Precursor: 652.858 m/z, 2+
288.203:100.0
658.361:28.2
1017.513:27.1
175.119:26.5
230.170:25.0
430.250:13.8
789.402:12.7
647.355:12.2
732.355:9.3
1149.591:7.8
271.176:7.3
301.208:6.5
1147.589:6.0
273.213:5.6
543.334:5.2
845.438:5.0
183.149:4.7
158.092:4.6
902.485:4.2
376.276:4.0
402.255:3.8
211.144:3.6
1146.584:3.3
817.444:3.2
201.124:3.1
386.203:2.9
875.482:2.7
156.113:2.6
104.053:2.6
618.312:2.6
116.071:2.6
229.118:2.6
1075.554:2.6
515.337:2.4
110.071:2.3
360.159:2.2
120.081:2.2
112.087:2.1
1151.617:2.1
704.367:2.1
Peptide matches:
* [TMT6plex]-AEIDMLDIR, 0.99
Formula: C53[13C]4H98N13[15N]O18S | Theoretical neutral mass: 1303.7009 Da | Matched intensity: 81% | Bond coverage: 8 of 8 | Protein: Annexin (Anxa4, A0A0G2K4E9) | Location: 260-268 | Stretches of unproven order: none
Peak identities: y2 = 288.203, b4 = 658.361, b7 = 1017.513, y1 = 175.119, intact tag = 230.170, b2 = 430.250, b5 = 789.402, y5 = 647.355, y2-NH3 = 271.176, b1 = 301.208, a1 = 273.213, b3 = 543.334, y1-NH3 = 158.092, b6 = 902.485, a2 = 402.255, internal ID-CO = 201.124, y3-NH3 = 386.203, M immonium = 104.053, internal ID = 229.118, a3 = 515.337, internal IDM = 360.159, R-NH3 immonium = 112.087

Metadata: Source species: Rattus norvegicus. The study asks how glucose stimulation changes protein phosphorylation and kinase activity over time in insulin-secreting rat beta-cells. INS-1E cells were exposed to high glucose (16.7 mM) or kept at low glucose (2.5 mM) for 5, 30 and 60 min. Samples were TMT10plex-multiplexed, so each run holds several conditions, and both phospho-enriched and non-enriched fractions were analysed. Sample details: strain: INS-1E; material: cell lysate; medium: Krebs-Ringer bicarbonate HEPES buffer; multiplexed conditions: high glucose 16.7 mM and low glucose 2.5 mM at 5, 30 and 60 min. Proteolysis was carried out with trypsin. Recorded on LTQ Orbitrap Elite.